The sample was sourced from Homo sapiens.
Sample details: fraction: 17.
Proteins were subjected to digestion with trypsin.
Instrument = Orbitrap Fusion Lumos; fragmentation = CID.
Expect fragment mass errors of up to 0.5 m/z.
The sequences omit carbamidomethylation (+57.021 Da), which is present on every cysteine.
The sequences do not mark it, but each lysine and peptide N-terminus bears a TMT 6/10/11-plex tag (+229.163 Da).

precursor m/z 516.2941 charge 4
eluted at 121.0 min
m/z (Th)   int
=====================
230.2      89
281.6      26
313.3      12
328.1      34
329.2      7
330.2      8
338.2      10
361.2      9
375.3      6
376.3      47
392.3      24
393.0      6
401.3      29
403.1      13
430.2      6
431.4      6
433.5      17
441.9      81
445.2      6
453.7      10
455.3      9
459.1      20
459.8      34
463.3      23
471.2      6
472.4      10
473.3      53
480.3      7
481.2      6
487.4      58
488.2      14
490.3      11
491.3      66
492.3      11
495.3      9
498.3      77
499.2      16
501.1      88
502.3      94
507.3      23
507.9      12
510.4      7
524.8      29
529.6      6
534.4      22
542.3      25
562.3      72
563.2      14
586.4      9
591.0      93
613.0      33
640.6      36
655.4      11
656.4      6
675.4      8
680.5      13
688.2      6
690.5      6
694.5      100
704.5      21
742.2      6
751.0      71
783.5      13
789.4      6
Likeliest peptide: SPAGLQVLNDYLADK, high
Precursor error: -1.9 ppm; Explained intensity: 48%; Protein match: Elongation factor 1-beta (EEF1B2, P24534); Residues: 8-22; Measured neutral mass: 2061.147 Da
Annotation:
338.2	y4++
376.3	y1
441.9	b7++
491.3	y2
492.3	y2 13C
498.3	b8++
534.4	y7++
542.3	b4
562.3	y3
563.2	y3 13C
591.0	y8++
613.0	b10++
640.6	y9++
655.4	b5
656.4	b5 13C
675.4	y4
694.5	b11++
704.5	y10++
751.0	b12++
783.5	b6
789.4	y12++